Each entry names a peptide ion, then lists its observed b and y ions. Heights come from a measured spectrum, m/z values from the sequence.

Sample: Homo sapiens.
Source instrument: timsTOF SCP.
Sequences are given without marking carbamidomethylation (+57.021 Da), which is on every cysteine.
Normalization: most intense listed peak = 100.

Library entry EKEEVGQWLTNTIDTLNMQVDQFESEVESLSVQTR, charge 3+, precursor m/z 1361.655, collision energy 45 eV
mz 404.225 intens 93 y3
mz 503.294 intens 30 y4
mz 590.326 intens 83 y5
mz 790.442 intens 60 y7
mz 1018.553 intens 37 y9
mz 1147.595 intens 100 y10
mz 1363.670 intens 39 y12

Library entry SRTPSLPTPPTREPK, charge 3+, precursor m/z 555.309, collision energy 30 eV
mz 244.166 intens 34 y2
mz 345.188 intens 39 b3
mz 364.208 intens 53 y6^2
mz 412.735 intens 88 y7^2
mz 469.259 intens 93 b9^2
mz 511.785 intens 40 y9^2
mz 529.273 intens 36 b5
mz 630.357 intens 49 y5
mz 642.357 intens 69 b6
mz 710.881 intens 100 b13^2
mz 710.893 intens 77 y13^2
mz 727.410 intens 50 y6
mz 824.462 intens 46 y7
mz 840.457 intens 85 b8
mz 925.510 intens 41 y8
mz 1022.563 intens 21 y9

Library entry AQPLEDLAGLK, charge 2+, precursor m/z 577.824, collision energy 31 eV
mz 260.197 intens 17 y2
mz 297.156 intens 6 b3
mz 317.218 intens 13 y3
mz 388.255 intens 30 y4
mz 410.240 intens 8 b4
mz 501.340 intens 26 y5
mz 539.282 intens 6 b5
mz 616.366 intens 30 y6
mz 745.409 intens 40 y7
mz 858.493 intens 31 y8
mz 955.546 intens 100 y9

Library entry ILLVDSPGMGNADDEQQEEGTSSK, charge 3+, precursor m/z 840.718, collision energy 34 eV
mz 227.175 intens 59 b2
mz 340.259 intens 57 b3
mz 479.246 intens 74 y5
mz 561.749 intens 33 y10^2
mz 608.289 intens 43 y6
mz 641.387 intens 58 b6
mz 676.776 intens 80 y12^2
mz 737.331 intens 78 y7
mz 795.461 intens 67 b8
mz 863.347 intens 81 y16^2
mz 891.858 intens 59 y17^2
mz 926.502 intens 22 b9
mz 940.384 intens 57 y18^2
mz 1090.948 intens 100 y21^2
mz 1283.630 intens 72 b13

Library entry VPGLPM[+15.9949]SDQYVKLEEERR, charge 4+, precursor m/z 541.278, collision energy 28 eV
mz 367.234 intens 49 b4
mz 480.267 intens 100 y7^2
mz 529.801 intens 77 y8^2
mz 611.333 intens 86 y9^2
mz 675.362 intens 41 y10^2
mz 718.348 intens 23 y5
mz 813.381 intens 17 b8
mz 849.909 intens 46 y13^2
mz 898.436 intens 15 y14^2

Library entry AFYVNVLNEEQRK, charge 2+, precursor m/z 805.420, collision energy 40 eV
mz 382.176 intens 31 b3
mz 431.272 intens 33 y3
mz 481.245 intens 13 b4
mz 560.315 intens 100 y4
mz 595.287 intens 21 b5
mz 694.356 intens 29 b6
mz 803.401 intens 31 y6
mz 1129.596 intens 33 y9
mz 1463.728 intens 4 b12

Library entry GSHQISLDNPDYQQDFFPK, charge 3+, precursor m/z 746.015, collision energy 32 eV
mz 244.166 intens 64 y2
mz 305.651 intens 71 b6^2
mz 391.234 intens 45 y3
mz 410.178 intens 50 b4
mz 419.706 intens 62 b8^2
mz 455.227 intens 37 y7^2
mz 476.728 intens 59 b9^2
mz 523.262 intens 38 b5
mz 536.759 intens 44 y8^2
mz 538.302 intens 66 y4
mz 582.768 intens 63 b11^2
mz 594.272 intens 33 y9^2
mz 610.294 intens 50 b6
mz 642.798 intens 100 y10^2
mz 653.329 intens 44 y5
mz 664.299 intens 65 b12^2
mz 699.820 intens 53 y11^2
mz 723.378 intens 56 b7
mz 728.329 intens 37 b13^2
mz 757.333 intens 71 y12^2
mz 781.388 intens 40 y6
mz 792.358 intens 42 b14^2
mz 838.405 intens 61 b8
mz 849.871 intens 37 b15^2
mz 909.446 intens 36 y7
mz 923.406 intens 51 b16^2
mz 952.448 intens 37 b9
mz 1046.492 intens 62 y17^2
mz 1072.510 intens 13 y8
mz 1164.528 intens 26 b11
mz 1187.537 intens 58 y9
mz 1284.589 intens 27 y10

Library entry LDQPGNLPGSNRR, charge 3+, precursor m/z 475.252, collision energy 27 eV
mz 229.118 intens 13 b2
mz 266.651 intens 12 y4^2
mz 343.688 intens 13 y6^2
mz 357.177 intens 10 b3
mz 400.230 intens 25 y7^2
mz 485.762 intens 36 y9^2
mz 511.251 intens 12 b5
mz 534.289 intens 100 y10^2
mz 589.316 intens 14 y5
mz 598.318 intens 26 y11^2
mz 625.318 intens 9 b12^2
mz 655.832 intens 24 y12^2
mz 686.369 intens 18 y6
mz 799.453 intens 1 y7
mz 970.518 intens 8 y9
mz 1067.570 intens 6 y10

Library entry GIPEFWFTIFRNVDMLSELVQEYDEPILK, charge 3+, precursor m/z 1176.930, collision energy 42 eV
mz 470.334 intens 78 y4
mz 877.467 intens 61 y7
mz 1134.568 intens 53 y9
mz 1198.111 intens 100 b20^2
mz 1408.194 intens 84 b23^2

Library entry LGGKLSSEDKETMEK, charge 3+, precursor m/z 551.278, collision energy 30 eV
mz 276.155 intens 82 y2
mz 356.229 intens 66 b4
mz 383.194 intens 37 y6^2
mz 407.196 intens 41 y3
mz 440.708 intens 70 y7^2
mz 469.313 intens 43 b5
mz 508.244 intens 44 y4
mz 508.275 intens 51 b10^2
mz 548.745 intens 75 y9^2
mz 572.796 intens 71 b11^2
mz 592.261 intens 44 y10^2
mz 623.320 intens 55 b12^2
mz 637.286 intens 67 y5
mz 643.377 intens 19 b7
mz 648.803 intens 40 y11^2
mz 741.361 intens 36 y13^2
mz 753.361 intens 56 b14^2
mz 765.381 intens 6 y6
mz 769.872 intens 100 y14^2
mz 772.420 intens 17 b8
mz 880.408 intens 35 y7
mz 887.447 intens 28 b9
mz 1009.451 intens 18 y8
mz 1096.483 intens 42 y9
mz 1183.515 intens 40 y10

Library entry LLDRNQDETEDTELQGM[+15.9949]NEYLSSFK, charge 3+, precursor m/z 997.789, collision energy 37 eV
mz 381.213 intens 74 y3
mz 468.245 intens 37 y4
mz 581.329 intens 62 y5
mz 660.300 intens 17 y11^2
mz 716.842 intens 73 y12^2
mz 780.345 intens 64 b13^2
mz 781.364 intens 98 y13^2
mz 831.888 intens 83 y14^2
mz 836.887 intens 84 b14^2
mz 900.916 intens 96 b15^2
mz 929.427 intens 100 b16^2
mz 1004.446 intens 46 y17^2
mz 1191.535 intens 37 y10
mz 1262.561 intens 58 b21^2
mz 1432.678 intens 44 y12

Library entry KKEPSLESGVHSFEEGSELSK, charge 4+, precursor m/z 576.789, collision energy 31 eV
mz 285.666 intens 78 b5^2
mz 310.666 intens 48 y6^2
mz 342.208 intens 78 b6^2
mz 347.229 intens 81 y3
mz 406.729 intens 26 b7^2
mz 476.271 intens 43 y4
mz 528.290 intens 65 b10^2
mz 556.759 intens 25 y10^2
mz 563.304 intens 39 y5
mz 570.325 intens 57 b5
mz 620.325 intens 55 y6
mz 625.288 intens 87 y11^2
mz 640.336 intens 66 b12^2
mz 683.409 intens 23 b6
mz 746.849 intens 100 y14^2
mz 749.368 intens 50 y7
mz 778.391 intens 52 b14^2
mz 811.371 intens 70 y15^2
mz 867.913 intens 51 y16^2
mz 878.410 intens 50 y8
mz 911.429 intens 51 y17^2
mz 1025.479 intens 49 y9
mz 1112.511 intens 56 y10

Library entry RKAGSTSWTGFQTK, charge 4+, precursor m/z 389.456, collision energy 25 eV
mz 301.174 intens 32 b6^2
mz 376.219 intens 78 y3
mz 413.262 intens 68 b4
mz 500.294 intens 92 b5
mz 523.287 intens 76 y4
mz 580.309 intens 56 y5
mz 590.299 intens 67 b11^2
mz 601.342 intens 10 b6
mz 681.357 intens 73 y6
mz 688.374 intens 100 b7

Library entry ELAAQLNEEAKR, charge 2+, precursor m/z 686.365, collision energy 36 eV
mz 243.134 intens 39 b2
mz 303.214 intens 61 y2
mz 314.171 intens 68 b3
mz 374.251 intens 39 y3
mz 385.208 intens 48 b4
mz 503.294 intens 56 y4
mz 513.267 intens 44 b5
mz 626.351 intens 45 b6
mz 632.336 intens 98 y5
mz 740.394 intens 45 b7
mz 746.379 intens 100 y6
mz 859.463 intens 52 y7
mz 869.436 intens 33 b8
mz 987.522 intens 54 y8
mz 1058.559 intens 49 y9
mz 1129.596 intens 32 y10
mz 1197.611 intens 69 b11